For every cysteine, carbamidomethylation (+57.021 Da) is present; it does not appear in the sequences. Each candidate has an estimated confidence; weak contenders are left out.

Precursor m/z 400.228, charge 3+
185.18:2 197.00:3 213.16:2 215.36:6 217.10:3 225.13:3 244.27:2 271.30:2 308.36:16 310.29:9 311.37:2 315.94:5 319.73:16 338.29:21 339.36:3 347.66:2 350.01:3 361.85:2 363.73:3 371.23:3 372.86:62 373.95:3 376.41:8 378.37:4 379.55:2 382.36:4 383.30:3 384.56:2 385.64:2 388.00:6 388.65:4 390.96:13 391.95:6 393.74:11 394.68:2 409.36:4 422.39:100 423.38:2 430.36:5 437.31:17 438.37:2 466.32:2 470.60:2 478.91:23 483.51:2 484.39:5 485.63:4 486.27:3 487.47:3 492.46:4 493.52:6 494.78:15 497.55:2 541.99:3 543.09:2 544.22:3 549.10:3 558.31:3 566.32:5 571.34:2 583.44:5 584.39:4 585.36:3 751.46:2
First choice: ELIVEKGPGEK
Chance of being right: 0.99
Formula: C53H91N13O18
Calculated monoisotopic mass: 1197.6605 Da
Backbone bonds with an ion: 5 of 10
Observed mass: 1197.662 Da
Marked peaks:
185.18 2 unknown
197.00 3 unknown
213.16 2 unknown
215.36 6 unknown
217.10 3 unknown
225.13 3 b2-H2O
244.27 2 unknown
271.30 2 unknown
308.36 16 y6 2+
310.29 9 unknown
311.37 2 unknown
315.94 5 unknown
319.73 16 y9 3+
338.29 21 b3-H2O
339.36 3 unknown
347.66 2 unknown
350.01 3 unknown
361.85 2 unknown
363.73 3 unknown
371.23 3 unknown
372.86 62 y7 2+
373.95 3 unknown
376.41 8 unknown
378.37 4 unknown
379.55 2 unknown
382.36 4 unknown
383.30 3 unknown
384.56 2 unknown
385.64 2 unknown
388.00 6 unknown
388.65 4 unknown
390.96 13 unknown
391.95 6 unknown
393.74 11 unknown
394.68 2 unknown
409.36 4 unknown
422.39 100 y8 2+
423.38 2 unknown
430.36 5 y4
437.31 17 b4-H2O
438.37 2 b4-H2O iso1
466.32 2 unknown
470.60 2 unknown
478.91 23 y9 2+
483.51 2 unknown
484.39 5 unknown
485.63 4 unknown
486.27 3 unknown
487.47 3 unknown
492.46 4 unknown
493.52 6 unknown
494.78 15 unknown
497.55 2 unknown
541.99 3 unknown
543.09 2 unknown
544.22 3 unknown
549.10 3 unknown
558.31 3 unknown
566.32 5 unknown
571.34 2 unknown
583.44 5 unknown
584.39 4 unknown
585.36 3 unknown
751.46 2 unknown

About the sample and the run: Source species: Magallana gigas. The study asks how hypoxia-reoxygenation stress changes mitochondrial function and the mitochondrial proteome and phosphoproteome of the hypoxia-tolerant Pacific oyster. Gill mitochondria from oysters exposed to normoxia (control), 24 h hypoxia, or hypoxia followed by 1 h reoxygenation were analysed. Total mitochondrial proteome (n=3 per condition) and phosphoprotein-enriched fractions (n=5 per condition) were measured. Sample details: material: gill mitochondria; extract: phosphoprotein-enriched mitochondrial proteins. Proteolytic enzyme: trypsin. Fragment ions were generated by CID. Fragment masses are of low resolution, good to about 0.5 m/z.